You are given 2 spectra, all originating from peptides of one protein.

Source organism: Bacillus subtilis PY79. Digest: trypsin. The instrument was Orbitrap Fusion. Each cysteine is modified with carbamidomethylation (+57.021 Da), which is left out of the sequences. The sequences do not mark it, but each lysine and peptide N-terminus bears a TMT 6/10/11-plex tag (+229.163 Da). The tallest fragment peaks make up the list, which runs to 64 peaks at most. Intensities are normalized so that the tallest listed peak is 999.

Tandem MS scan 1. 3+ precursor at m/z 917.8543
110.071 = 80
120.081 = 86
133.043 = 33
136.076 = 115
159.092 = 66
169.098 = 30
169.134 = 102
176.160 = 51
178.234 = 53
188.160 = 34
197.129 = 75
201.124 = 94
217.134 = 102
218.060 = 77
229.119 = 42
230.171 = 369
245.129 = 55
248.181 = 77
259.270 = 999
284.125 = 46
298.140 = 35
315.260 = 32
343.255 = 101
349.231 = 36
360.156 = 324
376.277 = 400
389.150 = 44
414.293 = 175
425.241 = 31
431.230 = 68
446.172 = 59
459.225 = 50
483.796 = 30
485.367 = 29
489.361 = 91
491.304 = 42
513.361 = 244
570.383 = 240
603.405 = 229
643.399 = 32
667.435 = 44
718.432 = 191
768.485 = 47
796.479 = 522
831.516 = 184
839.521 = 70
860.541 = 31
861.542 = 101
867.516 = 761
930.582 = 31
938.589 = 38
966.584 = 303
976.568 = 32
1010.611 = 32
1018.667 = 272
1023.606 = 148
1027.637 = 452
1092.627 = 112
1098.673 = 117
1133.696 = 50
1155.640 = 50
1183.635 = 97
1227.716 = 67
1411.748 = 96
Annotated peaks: 867.516 (b7); 796.479 (b6); 1027.637 (y7); 376.277 (y1); 230.171 (cleaved tag); 966.584 (b8); 513.361 (b3); 570.383 (b4); 603.405 (y3); 718.432 (y4); 831.516 (y5); 414.293 (b2); 1023.606 (b9); 1098.673 (y8); 169.134 (int(PV-28)); 343.255 (b1); 1183.635 (b10); 1411.748 (b12); 201.124 (int(ID-28)); 489.361 (y2); 218.060 (int(GC)); 197.129 (int(PV)); 839.521 (a7); 1227.716 (y9); 446.172 (int(GCID)); 1155.640 (a10); 768.485 (a6); 284.125 (int(GPE)); 389.150 (int(CID)); 667.435 (b5); 229.119 (int(ID)); 938.589 (a8); 298.140 (int(PEA)); 133.043 (immonium C(cam)); 315.260 (a1); 1010.611 (y7-17); 425.241 (int(PVID)); 930.582 (y6); 169.098 (int(AP)); 485.367 (a3)
Best candidate: IAVGPEAVGCIDIEAPVIDNLK
Probability: 99%
Could also be: none close

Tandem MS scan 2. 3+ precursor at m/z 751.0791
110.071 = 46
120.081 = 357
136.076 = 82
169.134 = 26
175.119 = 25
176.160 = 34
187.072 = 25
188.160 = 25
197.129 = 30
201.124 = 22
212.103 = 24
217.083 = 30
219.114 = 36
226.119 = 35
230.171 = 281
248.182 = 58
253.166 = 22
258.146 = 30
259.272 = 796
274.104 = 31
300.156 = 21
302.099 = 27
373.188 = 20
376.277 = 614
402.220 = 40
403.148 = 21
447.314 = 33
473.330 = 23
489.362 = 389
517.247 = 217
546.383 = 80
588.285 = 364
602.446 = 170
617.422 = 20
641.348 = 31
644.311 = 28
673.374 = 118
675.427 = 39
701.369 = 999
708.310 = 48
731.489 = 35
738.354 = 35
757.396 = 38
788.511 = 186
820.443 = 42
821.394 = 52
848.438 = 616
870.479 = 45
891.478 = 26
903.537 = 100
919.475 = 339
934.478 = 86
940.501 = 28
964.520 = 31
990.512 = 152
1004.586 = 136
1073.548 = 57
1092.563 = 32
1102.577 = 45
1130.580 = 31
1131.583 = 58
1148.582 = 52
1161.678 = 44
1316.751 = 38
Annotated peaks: 701.369 (b5); 848.438 (b6); 376.277 (y1); 489.362 (y2); 588.285 (b4); 120.081 (immonium F); 919.475 (b7); 230.171 (cleaved tag); 517.247 (b3); 788.511 (y5); 602.446 (y3); 990.512 (b8); 1004.586 (y7); 673.374 (a5); 903.537 (y6); 1073.548 (b9-18); 1148.582 (b10); 820.443 (a6); 402.220 (b2); 219.114 (int(FA)); 731.489 (y4); 1130.580 (b10-18); 274.104 (int(TDG)); 217.083 (int(TD)); 258.146 (int(TGV)); 302.099 (int(DDA)); 891.478 (a7); 187.072 (int(DA)); 201.124 (int(VT)); 300.156 (int(DAI)); 403.148 (int(TDGE))
Best candidate: GDDAIFAATGVTDGELLK
Probability: 99%
Could also be: none close

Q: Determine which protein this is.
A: Fructose-1,6-bisphosphatase class 2 (glpX, Q03224).

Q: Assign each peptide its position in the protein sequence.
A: IAVGPEAVGCIDIEAPVIDNLK (123-144), GDDAIFAATGVTDGELLK (262-279).

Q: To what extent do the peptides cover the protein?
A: 40 of 321 residues (12%).